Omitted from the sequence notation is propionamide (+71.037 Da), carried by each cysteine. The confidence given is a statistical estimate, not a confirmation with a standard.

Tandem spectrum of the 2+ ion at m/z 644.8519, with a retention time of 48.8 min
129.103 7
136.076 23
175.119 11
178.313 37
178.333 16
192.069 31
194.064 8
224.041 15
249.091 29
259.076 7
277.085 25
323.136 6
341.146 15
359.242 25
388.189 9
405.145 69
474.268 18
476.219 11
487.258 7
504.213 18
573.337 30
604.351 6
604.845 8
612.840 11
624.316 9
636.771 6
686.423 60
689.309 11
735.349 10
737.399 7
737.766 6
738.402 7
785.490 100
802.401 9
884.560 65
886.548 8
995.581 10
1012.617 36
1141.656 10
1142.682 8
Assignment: M(ox)EQVVIVDAIR
ID confidence: very strong, 99%
Alternatives: none
Molecular formula: C55H97N15O18S; Calculated mass: 1287.6857 Da; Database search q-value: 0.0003; Precursor neutral mass: 1287.689 Da; Order not fixed by the main ion series: A9-I10
Identified fragments:
y1: 175.119
a2: 249.091
b2-H2O: 259.076
b2: 277.085
b3-CH4SO: 341.146
y3: 359.242
b3: 405.145
y4: 474.268
a4: 476.219
b4: 504.213
y5: 573.337
y6: 686.423
y7: 785.490
y8: 884.560
y9-NH3: 995.581
y9: 1012.617
y10: 1141.656

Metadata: The sample: organism: Arabidopsis thaliana; material: recombinant DMC1 protein purified from Escherichia coli; treatment: in vitro ubiquitination assay. Proteins were cut into peptides with trypsin. Data were collected on Orbitrap Fusion Lumos.